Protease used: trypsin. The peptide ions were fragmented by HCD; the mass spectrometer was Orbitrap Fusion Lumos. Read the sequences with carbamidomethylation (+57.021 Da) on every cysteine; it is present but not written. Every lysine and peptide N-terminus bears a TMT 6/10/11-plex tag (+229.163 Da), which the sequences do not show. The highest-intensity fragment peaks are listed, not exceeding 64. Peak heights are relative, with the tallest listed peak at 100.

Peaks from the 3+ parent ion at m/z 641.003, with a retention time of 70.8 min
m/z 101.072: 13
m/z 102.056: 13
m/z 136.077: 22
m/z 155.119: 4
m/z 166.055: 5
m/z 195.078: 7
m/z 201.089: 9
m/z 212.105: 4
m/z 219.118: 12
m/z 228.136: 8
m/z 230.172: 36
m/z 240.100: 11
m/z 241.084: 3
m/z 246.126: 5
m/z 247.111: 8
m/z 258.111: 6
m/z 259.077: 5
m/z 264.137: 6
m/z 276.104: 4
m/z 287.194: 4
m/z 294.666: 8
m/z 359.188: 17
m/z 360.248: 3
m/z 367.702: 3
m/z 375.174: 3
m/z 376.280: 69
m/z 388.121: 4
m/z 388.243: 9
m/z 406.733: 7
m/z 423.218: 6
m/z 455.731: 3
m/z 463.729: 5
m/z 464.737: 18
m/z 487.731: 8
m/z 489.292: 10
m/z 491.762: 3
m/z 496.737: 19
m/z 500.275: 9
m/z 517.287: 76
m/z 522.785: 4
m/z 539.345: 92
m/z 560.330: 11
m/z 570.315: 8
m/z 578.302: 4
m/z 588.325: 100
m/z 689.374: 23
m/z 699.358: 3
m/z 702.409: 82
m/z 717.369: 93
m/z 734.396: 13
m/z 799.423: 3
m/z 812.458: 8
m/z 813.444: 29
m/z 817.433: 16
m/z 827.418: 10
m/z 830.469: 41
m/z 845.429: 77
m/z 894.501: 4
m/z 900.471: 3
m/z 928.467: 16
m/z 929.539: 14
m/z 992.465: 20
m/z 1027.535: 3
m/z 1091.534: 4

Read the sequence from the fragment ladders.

In neutral form, the 3+ precursor at m/z 641.003 has a mass of 1919.987 Da.

The y ladder begins at 19.018 (water plus a proton) and is read from the C-terminus:
y1 376.280: +357.262 = K(+229.16)
y2 539.345: +163.065 = Y
y3 702.409: +163.064 = Y
y4 830.469: +128.060 = Q
y5 929.539: +99.070 = V
From the final y ion to the full peptide (MH+): 991.46 = unidentified residues

Stepping through the b ions from the N-terminus, beginning from a proton (1.007):
b1 287.194: +286.187 = G with the terminal +229.16
b2 388.243: +101.049 = T
b3 517.287: +129.044 = E
b4 588.325: +71.038 = A
b5 717.369: +129.044 = E
b6 845.429: +128.060 = Q
b7 992.465: +147.036 = M(+15.99)
b8 1091.534: +99.069 = V

It matches GTEAEQM(ox)VQYYK, which is 1919.970 Da by calculation.

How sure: secure, 99%
Interpreted peaks: y1 = 376.280, y2 = 539.345, y3 = 702.409, y4 = 830.469, y5 = 929.539, b1 = 287.194, b2 = 388.243, b3 = 517.287, b4 = 588.325, b5 = 717.369, b6 = 845.429, b7 = 992.465, b8 = 1091.534, y4-H2O = 812.458, y4-NH3 = 813.444, b4-H2O = 570.315, b5-H2O = 699.358, b6-H2O = 827.418, b7-CH4SO = 928.467, b8-CH4SO = 1027.535, a2 = 360.248, a3 = 489.292, a4 = 560.330, a5 = 689.374, a6 = 817.433, internal EA = 201.089, internal VQ = 228.136, internal EQ-H2O = 240.100, internal EQ = 258.111, internal QM(ox) = 276.104, internal QM(ox)V = 375.174, Imm-Q = 101.072, Imm-E = 102.056, Imm-Y = 136.077, cleaved tag = 230.172